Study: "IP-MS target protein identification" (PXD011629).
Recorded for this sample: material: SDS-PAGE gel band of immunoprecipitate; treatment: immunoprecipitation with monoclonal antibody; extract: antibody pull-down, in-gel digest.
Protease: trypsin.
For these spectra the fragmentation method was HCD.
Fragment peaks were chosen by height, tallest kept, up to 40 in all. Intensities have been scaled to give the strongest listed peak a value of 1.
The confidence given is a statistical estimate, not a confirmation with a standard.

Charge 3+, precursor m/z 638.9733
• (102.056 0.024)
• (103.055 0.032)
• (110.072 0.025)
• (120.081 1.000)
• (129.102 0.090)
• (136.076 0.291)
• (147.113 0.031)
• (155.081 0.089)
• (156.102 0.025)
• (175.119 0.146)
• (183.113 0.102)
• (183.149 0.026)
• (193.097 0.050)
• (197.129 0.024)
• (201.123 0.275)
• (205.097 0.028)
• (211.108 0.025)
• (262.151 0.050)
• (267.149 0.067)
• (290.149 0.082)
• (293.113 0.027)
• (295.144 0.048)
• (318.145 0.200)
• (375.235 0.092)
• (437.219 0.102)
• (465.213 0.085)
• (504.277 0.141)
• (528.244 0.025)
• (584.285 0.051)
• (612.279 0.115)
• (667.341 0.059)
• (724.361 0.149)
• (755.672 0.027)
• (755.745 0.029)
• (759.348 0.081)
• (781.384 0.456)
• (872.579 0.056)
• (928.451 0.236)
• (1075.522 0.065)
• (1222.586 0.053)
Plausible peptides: {"EVPGYFFFFGGYELSR": "very high, 99%"}
Formula: C95H123N19O24; Theoretical neutral mass: 1913.8988 Da; Explained intensity: 84%; Precursor neutral mass: 1913.898 Da; Residues the ladder does not order: E1-F6
Peaks accounted for:
• (102.056 0.024) (a1)
• (103.055 0.032) (?)
• (110.072 0.025) (?)
• (120.081 1.000) (immonium F)
• (129.102 0.090) (?)
• (136.076 0.291) (immonium Y)
• (147.113 0.031) (?)
• (155.081 0.089) (PG internal)
• (156.102 0.025) (?)
• (175.119 0.146) (y1)
• (183.113 0.102) (?)
• (183.149 0.026) (?)
• (193.097 0.050) (?)
• (197.129 0.024) (VP internal)
• (201.123 0.275) (a2)
• (205.097 0.028) (FG internal)
• (211.108 0.025) (b2-H2O)
• (262.151 0.050) (y2)
• (267.149 0.067) (FF-CO internal)
• (290.149 0.082) (?)
• (293.113 0.027) (YE internal)
• (295.144 0.048) (FF internal)
• (318.145 0.200) (PGY internal)
• (375.235 0.092) (y3)
• (437.219 0.102) (?)
• (465.213 0.085) (PGYF internal)
• (504.277 0.141) (y4)
• (528.244 0.025) (b5-H2O)
• (584.285 0.051) (?)
• (612.279 0.115) (PGYFF internal)
• (667.341 0.059) (y5)
• (724.361 0.149) (y6)
• (755.672 0.027) (?)
• (755.745 0.029) (?)
• (759.348 0.081) (PGYFFF internal)
• (781.384 0.456) (y7)
• (872.579 0.056) (?)
• (928.451 0.236) (y8)
• (1075.522 0.065) (y9)
• (1222.586 0.053) (y10)